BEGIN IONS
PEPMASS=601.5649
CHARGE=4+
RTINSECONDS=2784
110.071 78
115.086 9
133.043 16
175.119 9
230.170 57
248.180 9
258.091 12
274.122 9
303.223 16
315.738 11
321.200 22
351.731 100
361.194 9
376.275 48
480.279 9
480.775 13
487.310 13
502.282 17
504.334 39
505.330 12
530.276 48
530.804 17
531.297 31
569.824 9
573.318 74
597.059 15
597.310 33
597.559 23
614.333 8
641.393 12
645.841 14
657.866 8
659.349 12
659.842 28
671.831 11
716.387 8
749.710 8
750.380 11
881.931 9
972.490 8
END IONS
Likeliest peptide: (+229.16)-K(+229.16)N(+0.98)EETPC(+57.02)IC(+57.02)GNHQK(+229.16)
Estimated confidence: 99%
Lower-ranked matches: none
PTMs: a TMT 6/10/11-plex tag on the N-terminus, a TMT 6/10/11-plex tag on K1, deamidation on N2, carbamidomethylation on C7, carbamidomethylation on C9 and a TMT 6/10/11-plex tag on K14 | Error: +0.6 ppm | Bond coverage: 8 of 13 | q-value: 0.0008 | Precursor neutral mass: 2402.230 Da
Ion assignments:
* 351.731 = b2^2+
* 110.071 = Imm-H
* 230.170 = cleaved tag
* 376.275 = y1
* 504.334 = y2
* 597.310 = precursor-17^4+
* 531.297 = b5^2+
* 659.842 = b7^2+
* 597.559 = precursor-17^4+ iso1
* 321.200 = y3^2+
* 133.043 = Imm-C(cam)
* 597.059 = precursor-18^4+
* 487.310 = y2-17
* 480.775 = b4^2+
* 641.393 = y3
* 258.091 = internal-PC(+57.02)
* 671.831 = y9^2+
* 274.122 = internal-C(+57.02)I
* 881.931 = b11^2+
* 716.387 = b8^2+
* 972.490 = y6

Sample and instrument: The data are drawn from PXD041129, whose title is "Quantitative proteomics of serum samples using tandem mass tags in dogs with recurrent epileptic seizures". Species of origin: Canis lupus. Sample conditions: material: serum. Proteins were cut into peptides with trypsin. The mass spectrometer was Q Exactive.